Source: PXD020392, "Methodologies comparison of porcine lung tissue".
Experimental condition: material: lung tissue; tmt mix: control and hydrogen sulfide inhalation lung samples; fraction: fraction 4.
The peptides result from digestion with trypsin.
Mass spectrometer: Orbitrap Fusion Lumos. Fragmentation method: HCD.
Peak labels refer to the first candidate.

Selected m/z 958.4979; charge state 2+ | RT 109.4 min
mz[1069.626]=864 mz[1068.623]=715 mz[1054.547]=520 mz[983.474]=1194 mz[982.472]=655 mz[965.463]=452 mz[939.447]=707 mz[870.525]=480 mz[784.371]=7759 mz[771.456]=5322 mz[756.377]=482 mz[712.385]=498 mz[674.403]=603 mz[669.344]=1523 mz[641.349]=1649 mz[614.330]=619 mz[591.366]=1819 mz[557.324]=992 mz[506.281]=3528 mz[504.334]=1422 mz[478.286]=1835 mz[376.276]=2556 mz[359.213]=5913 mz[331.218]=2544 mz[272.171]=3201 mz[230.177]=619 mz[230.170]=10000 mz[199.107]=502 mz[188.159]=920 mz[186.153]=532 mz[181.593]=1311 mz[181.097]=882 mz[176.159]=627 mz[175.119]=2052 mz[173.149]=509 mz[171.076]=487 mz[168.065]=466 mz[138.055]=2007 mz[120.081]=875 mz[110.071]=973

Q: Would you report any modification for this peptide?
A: Modified: yes (a TMT 6/10/11-plex tag on the N-terminus, oxidation on M9 and a TMT 6/10/11-plex tag on K12).

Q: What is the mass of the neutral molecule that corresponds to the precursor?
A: 1914.981 Da [(m/z − 1.00728) × 2].

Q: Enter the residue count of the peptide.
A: The peptide has 12 residues.

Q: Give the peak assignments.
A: y1 = 376.276 | y2 = 504.334 | y3 = 591.366 | b1 = 359.213 | b2 = 506.281 | b3 = 669.344 | b4 = 784.371 | b6 = 982.472 | y4-CH4SO = 674.403 | y5-CH4SO = 771.456 | y6-CH4SO = 870.525 | y8-CH4SO = 1068.623 | a1 = 331.218 | a2 = 478.286 | a3 = 641.349 | a4 = 756.377 | internal PT-H2O = 181.097 | internal PT = 199.107 | immonium F = 120.081 | whole tag = 230.170 | y8-CH4SO iso1 = 1069.626

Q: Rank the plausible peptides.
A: [TMT6plex]-EFYDPTVPM[Oxidation]SQK[TMT6plex]
Match probability: 0.99

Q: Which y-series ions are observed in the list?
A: y1, y2 and y3.

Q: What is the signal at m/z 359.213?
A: At m/z 359.213 the ion is b1, which denotes the first residue (E), charge 1+.

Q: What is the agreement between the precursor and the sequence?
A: The m/z calculates to 958.4974, so the error is +0.5 ppm.